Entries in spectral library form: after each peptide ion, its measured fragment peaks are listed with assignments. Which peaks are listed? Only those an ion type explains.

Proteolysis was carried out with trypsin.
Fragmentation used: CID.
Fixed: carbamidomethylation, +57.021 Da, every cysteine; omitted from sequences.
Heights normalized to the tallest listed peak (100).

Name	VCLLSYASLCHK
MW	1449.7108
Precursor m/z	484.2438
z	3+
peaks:
* 72.080 -> 100 [immonium V]
* 86.096 -> 24 [immonium L/I]
* 136.075 -> 29 [immonium Y]
* 227.176 -> 10 [int. LL]
* 246.127 -> 15 [int. CL-CO]
* 260.107 -> 28 [b2]
* 274.120 -> 13 [int. CL]
* 284.171 -> 7 [y2]
* 322.660 -> 6 [y5^2]
* 373.191 -> 4 [b3]
* 387.206 -> 7 [int. CLL]
* 439.714 -> 5 [y7^2]
* 444.201 -> 9 [y3]
* 451.217 -> 3 [y11^3]
* 478.572 -> 3 [precursor-NH3^3]
* 539.770 -> 12 [y9^2]
* 555.294 -> 2 [b5-H2O]
* 557.285 -> 4 [y4]
* 573.302 -> 3 [b5]
* 596.311 -> 29 [y10^2]
* 644.315 -> 8 [y5]
* 676.335 -> 38 [y11^2]
* 715.351 -> 17 [y6]
* 736.367 -> 3 [b6]
* 860.419 -> 3 [y7-H2O]
* 878.407 -> 5 [y7]
* 965.444 -> 16 [y8]
* 1078.527 -> 10 [y9]
Match confidence: near certain